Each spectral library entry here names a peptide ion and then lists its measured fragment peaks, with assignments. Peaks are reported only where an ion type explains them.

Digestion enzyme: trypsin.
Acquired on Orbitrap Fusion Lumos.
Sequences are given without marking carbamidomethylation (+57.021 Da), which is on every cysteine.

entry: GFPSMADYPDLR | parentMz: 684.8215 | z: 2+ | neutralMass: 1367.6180
1) 120.081=0.312 imm F
2) 136.076=0.319 imm Y
3) 175.119=0.198 y1+
4) 177.103=0.190 a2+
5) 213.088=0.066 internal PD
6) 219.080=0.081 internal SM
7) 288.204=1.000 y2+
8) 302.152=0.056 b3+
9) 316.133=0.236 internal PSM
10) 387.169=0.071 internal PSMA
11) 500.284=0.214 y4+
12) 502.200=0.112 internal PSMAD
13) 582.774=0.450 y10++
14) 663.347=0.517 y5+
15) 778.375=0.286 y6+
16) 849.413=0.530 y7+
17) 1067.484=0.240 y9+
18) 1164.537=0.105 y10+
Match probability: 99%

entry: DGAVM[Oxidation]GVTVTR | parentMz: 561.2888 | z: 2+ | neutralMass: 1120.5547
1) 173.056=0.306 b2+
2) 175.119=0.395 y1+
3) 216.098=0.214 a3+
4) 244.093=0.730 b3+
5) 276.165=0.138 y2+
6) 343.161=0.128 b4+
7) 476.285=0.322 y4+
8) 575.352=0.094 y5+
9) 632.374=1.000 y6+
10) 715.408=0.624 y7-CH4SO+
11) 779.409=0.671 y7+
Match probability: 99%

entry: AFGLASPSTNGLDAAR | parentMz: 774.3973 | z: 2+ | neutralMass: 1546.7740
1) 143.118=0.051 internal GL-CO
2) 171.113=0.073 internal GL
3) 175.119=0.173 y1+
4) 185.129=0.066 internal LA
5) 191.118=0.130 a2+
6) 219.113=0.161 b2+
7) 242.150=0.080 internal GLA
8) 276.135=0.372 b3+
9) 317.194=0.162 y3+
10) 361.225=0.093 a4+
11) 389.222=0.046 b4+
12) 501.254=0.093 y10++
13) 602.327=0.048 y6+
14) 817.421=0.087 y8+
15) 904.456=0.111 y9+
16) 983.492=0.047 y10-H2O+
17) 984.474=0.067 y10-NH3+
18) 1001.503=1.000 y10+
19) 1088.535=0.620 y11+
20) 1141.557=0.079 y12-H2O+
21) 1159.574=0.563 y12+
22) 1272.658=0.048 y13+
23) 1329.674=0.128 y14+
Match probability: 99%

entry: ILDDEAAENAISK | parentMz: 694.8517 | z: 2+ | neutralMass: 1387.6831
1) 129.103=0.181 y1-H2O+
2) 130.086=0.086 y1-NH3+
3) 147.113=0.234 y1+
4) 199.181=1.000 a2+
5) 227.176=0.476 b2+
6) 234.146=0.218 y2+
7) 299.174=0.043 internal NAI
8) 315.133=0.070 internal AEN
9) 347.230=0.107 y3+
10) 386.168=0.087 internal AAEN
11) 418.268=0.109 y4+
12) 473.195=0.043 internal LDDE
13) 532.314=0.198 y5+
14) 661.357=0.162 y6+
15) 732.394=0.325 y7+
16) 803.431=0.254 y8+
17) 1144.526=0.191 y11-H2O+
18) 1162.531=0.830 y11+
19) 1275.628=0.228 y12+
Match probability: 98%

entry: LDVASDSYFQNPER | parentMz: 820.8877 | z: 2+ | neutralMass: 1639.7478
1) 136.076=0.284 imm Y
2) 175.119=0.554 y1+
3) 201.123=0.412 a2+
4) 229.119=0.434 b2+
5) 328.189=0.250 b3+
6) 401.218=0.216 y3+
7) 515.256=0.249 y4+
8) 643.319=0.322 y5+
9) 790.386=0.349 y6+
10) 953.458=0.275 y7+
11) 1040.488=0.498 y8+
12) 1155.511=0.474 y9+
13) 1242.544=1.000 y10+
14) 1313.576=0.737 y11+
Match probability: 99%

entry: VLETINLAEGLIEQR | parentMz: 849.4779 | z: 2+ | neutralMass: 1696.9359
1) 175.119=0.698 y1+
2) 185.165=0.504 a2+
3) 213.160=0.505 b2+
4) 303.177=0.230 y2+
5) 715.412=0.533 y6+
6) 844.452=0.305 y7+
7) 915.490=0.776 y8+
8) 1028.575=0.422 y9+
9) 1142.615=1.000 y10+
10) 1255.697=0.347 y11+
11) 1356.742=0.301 y12+
12) 1485.787=0.249 y13+
Match probability: 99%